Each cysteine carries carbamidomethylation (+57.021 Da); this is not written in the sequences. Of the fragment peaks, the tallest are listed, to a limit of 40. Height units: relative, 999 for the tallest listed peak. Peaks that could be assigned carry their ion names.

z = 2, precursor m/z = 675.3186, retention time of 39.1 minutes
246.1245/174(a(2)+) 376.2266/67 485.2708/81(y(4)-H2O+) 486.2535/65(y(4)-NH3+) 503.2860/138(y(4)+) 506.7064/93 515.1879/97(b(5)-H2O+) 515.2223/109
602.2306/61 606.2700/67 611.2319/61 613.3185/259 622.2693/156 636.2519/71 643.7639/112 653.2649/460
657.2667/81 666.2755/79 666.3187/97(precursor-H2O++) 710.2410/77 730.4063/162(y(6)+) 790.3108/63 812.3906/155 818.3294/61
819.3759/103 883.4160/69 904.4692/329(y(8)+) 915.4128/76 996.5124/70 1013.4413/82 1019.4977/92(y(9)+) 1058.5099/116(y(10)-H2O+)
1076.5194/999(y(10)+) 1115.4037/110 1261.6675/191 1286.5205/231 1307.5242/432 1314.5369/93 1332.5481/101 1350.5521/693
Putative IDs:
  SWGDSSVQQDLK [0.90]
Modified residues: none
Molecular formula: C57H88N16O22
Precursor mass error: -2.4 ppm
Explained intensity: 35%
Bonds covered: 5 of 11
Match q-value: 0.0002
Protein match: Endoplasmic reticulum chaperone BIP (hspa5, A0A8C9YLU3)
Protein positions: 106-117
Observed mass: 1348.623 Da

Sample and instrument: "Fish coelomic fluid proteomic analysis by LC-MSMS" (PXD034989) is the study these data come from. Protein cleavage by trypsin. The spectra were recorded on timsTOF Pro.